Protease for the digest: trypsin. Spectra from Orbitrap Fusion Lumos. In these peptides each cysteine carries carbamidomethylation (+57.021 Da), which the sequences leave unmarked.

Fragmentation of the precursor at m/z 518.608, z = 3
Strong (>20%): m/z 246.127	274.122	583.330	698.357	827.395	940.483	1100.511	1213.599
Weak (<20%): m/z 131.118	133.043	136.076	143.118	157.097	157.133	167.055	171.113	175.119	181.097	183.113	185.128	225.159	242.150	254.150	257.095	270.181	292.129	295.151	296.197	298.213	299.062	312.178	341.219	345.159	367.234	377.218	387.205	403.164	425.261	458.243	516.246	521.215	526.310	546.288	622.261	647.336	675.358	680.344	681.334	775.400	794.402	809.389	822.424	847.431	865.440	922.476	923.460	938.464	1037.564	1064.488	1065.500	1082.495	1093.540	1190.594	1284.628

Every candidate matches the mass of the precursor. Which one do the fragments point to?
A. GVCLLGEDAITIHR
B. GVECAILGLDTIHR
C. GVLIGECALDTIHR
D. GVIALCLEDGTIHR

Choice D (GVIALCLEDGTIHR). Matched b and y ions stand at 5 for A, 5 for B, 7 for C and 14 for D.

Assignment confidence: 99%
Matched peaks:
mz,ion
133.043,immonium C(cam)
157.097,b2
157.133,IA-28 internal
175.119,y1
185.128,IA internal
246.127,LC-28 internal
270.181,b3
274.122,LC internal
295.151,y2-17
298.213,IAL internal
312.178,y2
341.219,b4
345.159,ALC internal
387.205,LCL internal
403.164,CLE internal
425.261,y3
458.243,IALC internal
516.246,LCLE internal
526.310,y4
583.330,y5
680.344,y6-18
681.334,y6-17
698.357,y6
809.389,y7-18
827.395,y7
922.476,y8-18
923.460,y8-17
940.483,y8
1082.495,y9-18
1100.511,y9
1213.599,y10
1284.628,y11